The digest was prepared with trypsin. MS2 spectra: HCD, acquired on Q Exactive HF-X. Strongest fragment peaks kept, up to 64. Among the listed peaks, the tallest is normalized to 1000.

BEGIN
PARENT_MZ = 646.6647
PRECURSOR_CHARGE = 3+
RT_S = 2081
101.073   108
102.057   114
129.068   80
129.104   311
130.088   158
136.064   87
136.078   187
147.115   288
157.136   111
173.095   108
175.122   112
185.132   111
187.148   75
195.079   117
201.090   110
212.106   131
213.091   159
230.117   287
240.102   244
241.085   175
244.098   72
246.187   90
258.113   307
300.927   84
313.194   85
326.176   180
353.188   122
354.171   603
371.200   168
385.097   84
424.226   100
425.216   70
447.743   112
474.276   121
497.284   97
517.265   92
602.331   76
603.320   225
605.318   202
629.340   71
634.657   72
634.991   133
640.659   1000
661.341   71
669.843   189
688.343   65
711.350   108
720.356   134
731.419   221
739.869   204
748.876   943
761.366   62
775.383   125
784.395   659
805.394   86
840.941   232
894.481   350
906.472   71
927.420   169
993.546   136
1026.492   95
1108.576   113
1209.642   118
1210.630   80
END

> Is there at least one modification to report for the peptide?
No reportable modification.

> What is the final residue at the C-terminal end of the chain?
Lysine (K)

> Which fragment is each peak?
y1 +K = 147.115, y2 +V = 246.187, y4 +NN = 474.276, y5 +E = 603.320, y6 +K = 731.419, y7 +Y = 894.481, y7++ = 447.743, y8 +V = 993.546, y8++ = 497.284, y9 +D = 1108.576, y10 +T = 1209.642, y10++ = 605.318, y11++ +E = 669.843, y12++ +T = 720.356, y13++ +G = 748.876, y14++ +A = 784.395, y15++ +L = 840.941, b2 +QE = 258.113, b3 +L = 371.200, y1-H2O = 129.104, y1-NH3 = 130.088, y12-H2O++ = 711.350, y13-H2O++ = 739.869, y14-H2O++ = 775.383, b2-H2O = 240.102, b2-NH3 = 241.085, b3-H2O = 353.188, b3-NH3 = 354.171, b4-H2O = 424.226, b4-NH3 = 425.216, b9-H2O = 927.420, b10-H2O = 1026.492, a1 = 101.073, a2 = 230.117, p-H2O+++ = 640.659, internal AG = 129.068, internal LA-CO = 157.136, internal LA = 185.132, internal EN = 244.098, Imm-E = 102.057, Imm-Y = 136.078

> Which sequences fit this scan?
  QELAGTETDVYKENNVK	very high, 99%

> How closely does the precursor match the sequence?
Compared with the calculated m/z (646.6532), the error amounts to +17.8 ppm.

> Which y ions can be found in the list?
y1, y2, y4, y5, y6, y7, y8, y9, y10, y11, y12, y13, y14 and y15.

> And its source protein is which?
ABC transporter permease (oppC, A0A1D2KNP5, Brochothrix thermosphacta), residues 100 to 116.

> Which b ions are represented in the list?
b2 and b3.